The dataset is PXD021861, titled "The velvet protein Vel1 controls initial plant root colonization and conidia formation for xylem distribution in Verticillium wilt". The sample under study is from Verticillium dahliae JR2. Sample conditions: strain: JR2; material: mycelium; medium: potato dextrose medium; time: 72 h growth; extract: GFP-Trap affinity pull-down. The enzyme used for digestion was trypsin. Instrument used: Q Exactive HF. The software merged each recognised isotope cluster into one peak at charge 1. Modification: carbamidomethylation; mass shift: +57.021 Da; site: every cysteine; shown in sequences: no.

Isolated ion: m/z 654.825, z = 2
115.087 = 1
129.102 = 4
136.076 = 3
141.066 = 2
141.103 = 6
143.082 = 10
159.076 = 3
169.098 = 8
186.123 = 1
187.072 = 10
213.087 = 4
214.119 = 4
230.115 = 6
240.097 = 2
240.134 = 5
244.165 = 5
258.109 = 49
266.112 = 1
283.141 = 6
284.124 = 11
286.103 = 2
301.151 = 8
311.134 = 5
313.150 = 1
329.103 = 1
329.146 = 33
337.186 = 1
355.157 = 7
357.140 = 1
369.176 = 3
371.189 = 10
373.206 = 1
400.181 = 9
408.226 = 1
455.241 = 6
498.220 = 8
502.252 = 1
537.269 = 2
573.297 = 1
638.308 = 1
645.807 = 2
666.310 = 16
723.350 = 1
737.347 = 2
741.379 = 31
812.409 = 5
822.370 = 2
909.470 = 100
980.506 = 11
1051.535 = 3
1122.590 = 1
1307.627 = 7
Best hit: ADAAAPAPAAEEPK
Confidence: high, 99%
Mods: none | Molecular formula: C56H89N15O21 | Calculated monoisotopic mass: 1307.6357 Da | Matched intensity: 83% | Bond coverage: 10 of 13 | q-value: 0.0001 | Species: Verticillium dahliae | Observed mass: 1307.635 Da | Order not fixed by the main ion series: A1-D2, P8-A9, P13-K14
Interpreted peaks:
- 115.087: AA-CO internal
- 129.102: y1-H2O
- 141.103: AP-CO internal
- 143.082: AA internal
- 159.076: a2
- 169.098: AP internal
- 187.072: b2
- 214.119: AAA internal
- 230.115: a3
- 240.097: b3-H2O
- 240.134: AAP internal
- 244.165: y2
- 258.109: b3
- 301.151: a4
- 311.134: b4-H2O
- 329.146: b4
- 337.186: APAP internal
- 369.176: PAAE internal
- 371.189: y7^2
- 373.206: y3
- 400.181: b5
- 408.226: PAPAA internal
- 455.241: y9^2
- 498.220: PAAEE internal
- 502.252: y4
- 537.269: PAPAAE internal
- 573.297: y5
- 741.379: y7
- 812.409: y8
- 909.470: y9
- 980.506: y10
- 1051.535: y11
- 1122.590: y12